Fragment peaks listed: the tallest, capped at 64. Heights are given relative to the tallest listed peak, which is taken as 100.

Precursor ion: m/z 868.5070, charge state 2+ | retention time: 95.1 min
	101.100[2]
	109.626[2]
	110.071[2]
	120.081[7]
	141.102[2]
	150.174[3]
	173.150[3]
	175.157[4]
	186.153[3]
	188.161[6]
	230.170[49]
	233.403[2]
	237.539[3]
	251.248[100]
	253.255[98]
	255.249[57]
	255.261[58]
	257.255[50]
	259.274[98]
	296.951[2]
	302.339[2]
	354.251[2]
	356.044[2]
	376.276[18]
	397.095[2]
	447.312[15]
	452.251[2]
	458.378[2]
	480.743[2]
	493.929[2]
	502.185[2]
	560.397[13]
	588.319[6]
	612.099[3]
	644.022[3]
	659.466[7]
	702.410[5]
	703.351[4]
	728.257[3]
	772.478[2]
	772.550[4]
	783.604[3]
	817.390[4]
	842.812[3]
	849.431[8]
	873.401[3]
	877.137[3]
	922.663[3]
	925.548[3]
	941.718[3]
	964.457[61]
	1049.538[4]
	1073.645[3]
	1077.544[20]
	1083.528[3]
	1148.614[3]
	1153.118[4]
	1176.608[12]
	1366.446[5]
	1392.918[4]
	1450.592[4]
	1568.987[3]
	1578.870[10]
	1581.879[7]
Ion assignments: 376.276 -> y1; 447.312 -> y2; 560.397 -> y3; 659.466 -> y4; 772.550 -> y5; 849.431 -> b5; 964.457 -> b6; 1077.544 -> b7; 1176.608 -> b8; 1148.614 -> a8; 120.081 -> imm. F; 230.170 -> whole tag
Likeliest peptide: FNDK(+229.16)DDIVIAK(+229.16)
Est. probability: 99%
Theoretical neutral mass: 1734.9922 Da
Matched intensity: 26%
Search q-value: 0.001
Order not fixed by the main ion series: F1-D5

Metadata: Species: Mytilus galloprovincialis. Sample conditions: run type: fraction series; material: hemocytes; tmt mix: 5 control and 5 Vibrio splendidus infected pools; fraction: high pH fraction 4. Enzyme: trypsin. Acquired on LTQ Orbitrap Elite.